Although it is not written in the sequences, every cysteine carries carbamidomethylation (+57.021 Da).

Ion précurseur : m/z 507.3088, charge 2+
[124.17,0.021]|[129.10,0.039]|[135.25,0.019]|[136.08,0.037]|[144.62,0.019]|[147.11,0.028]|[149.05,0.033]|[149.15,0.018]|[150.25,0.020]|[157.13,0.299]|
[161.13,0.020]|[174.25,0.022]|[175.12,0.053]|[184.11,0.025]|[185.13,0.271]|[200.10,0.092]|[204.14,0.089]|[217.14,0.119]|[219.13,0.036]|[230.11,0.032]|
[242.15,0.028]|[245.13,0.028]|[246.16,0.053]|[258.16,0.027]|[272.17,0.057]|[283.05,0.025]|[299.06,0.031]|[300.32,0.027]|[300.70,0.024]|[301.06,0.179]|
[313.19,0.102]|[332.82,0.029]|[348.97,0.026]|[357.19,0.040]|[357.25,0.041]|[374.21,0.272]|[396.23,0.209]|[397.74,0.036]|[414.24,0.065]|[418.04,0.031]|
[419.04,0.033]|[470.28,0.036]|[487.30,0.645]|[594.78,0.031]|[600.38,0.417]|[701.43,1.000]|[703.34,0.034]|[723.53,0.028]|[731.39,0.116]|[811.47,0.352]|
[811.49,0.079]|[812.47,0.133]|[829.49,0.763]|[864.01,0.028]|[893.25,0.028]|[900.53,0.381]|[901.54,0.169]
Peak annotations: y1 175.12 | y2 246.16 | y3 374.21 | y4 487.30 | y5 600.38 | y5^2+ 300.70 | y6 701.43 | y7 829.49 | y8 900.53 | b2 185.13 | b3 313.19 | b4 414.24 | y3-NH3 357.19 | y4-NH3 470.28 | y7-H2O 811.47 | y7-NH3 812.47 | b4-H2O 396.23 | a2 157.13 | internal AQ 200.10 | internal QT 230.11 | internal IQ 242.15
Potential peptides:
* IAQTIIQAR: very strong
Chemical formula: C44H80N14O13
Monoisotopic mass: 1012.6029 Da
Error: +0.1 ppm
Explained intensity: 76%
Cleavages seen: 8 of 8
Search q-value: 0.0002
Stretches of unproven order: none

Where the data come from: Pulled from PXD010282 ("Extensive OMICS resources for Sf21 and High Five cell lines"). Species listed for the study: Spodoptera frugiperda and Trichoplusia ni. Sample conditions: strain: High Five; material: cells; extract: tryptic peptides, high pH reversed-phase prefractionated; method: MaxQuant Andromeda peak list, HCD FTMS. Peptides were produced with trypsin as the protease. Multiply charged fragments may be listed at their singly charged m/z, since the data were charge-deconvoluted.